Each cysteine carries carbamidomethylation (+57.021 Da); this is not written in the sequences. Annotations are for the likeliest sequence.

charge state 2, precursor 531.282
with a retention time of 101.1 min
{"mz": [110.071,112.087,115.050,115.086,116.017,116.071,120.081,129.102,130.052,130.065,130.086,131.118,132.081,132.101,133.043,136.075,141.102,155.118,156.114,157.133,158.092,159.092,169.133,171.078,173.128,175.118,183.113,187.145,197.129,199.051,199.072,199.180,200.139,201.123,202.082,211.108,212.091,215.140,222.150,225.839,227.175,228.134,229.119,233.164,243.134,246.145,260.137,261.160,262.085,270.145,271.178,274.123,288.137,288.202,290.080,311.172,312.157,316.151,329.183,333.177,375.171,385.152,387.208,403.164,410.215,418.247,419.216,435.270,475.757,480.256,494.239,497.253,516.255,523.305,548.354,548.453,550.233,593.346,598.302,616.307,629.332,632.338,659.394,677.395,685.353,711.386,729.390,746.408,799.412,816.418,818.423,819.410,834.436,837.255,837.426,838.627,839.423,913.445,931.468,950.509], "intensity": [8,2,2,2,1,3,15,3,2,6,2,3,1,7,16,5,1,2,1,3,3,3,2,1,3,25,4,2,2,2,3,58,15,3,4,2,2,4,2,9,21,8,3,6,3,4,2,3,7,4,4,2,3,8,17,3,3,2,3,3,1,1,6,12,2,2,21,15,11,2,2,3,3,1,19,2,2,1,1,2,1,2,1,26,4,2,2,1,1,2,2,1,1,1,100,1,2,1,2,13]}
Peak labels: 132.10 is y1 +L, 246.15 is y2 +N, 333.18 is y3 +S, 834.44 is y7, 228.13 is b2 +NL, 329.18 is b3 +T, 616.31 is b5 +WT, 729.39 is b6 +L, 816.42 is b7 +S, 229.12 is y2-NH3, 316.15 is y3-NH3, 211.11 is b2-NH3, 311.17 is b3-H2O, 312.16 is b3-NH3, 497.25 is b4-H2O, 598.30 is b5-H2O, 711.39 is b6-H2O, 799.41 is b7-NH3, 913.45 is b8-NH3, 200.14 is a2, 159.09 is W immonium
ID: NLTWTLSNL (confidence 85%)
Modified residues: none; Chemical formula: C48H76N12O15; Explained intensity: 12%; Bond coverage: 6 of 8; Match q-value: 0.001; Observed mass: 1060.549 Da; Peptide ends: one end was not made by the enzyme; Order not shown by the fragments: N1-L2, W4-T5

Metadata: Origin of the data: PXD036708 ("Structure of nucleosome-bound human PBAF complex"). Sample species: Homo sapiens. Sample conditions: strain: Expi293F; material: purified recombinant PBAF complex bound to acetylated nucleosome; treatment: DSS cross-linking with ADP-BeF3. Digestion: trypsin. Mass spectrometer Q Exactive, fragmentation HCD.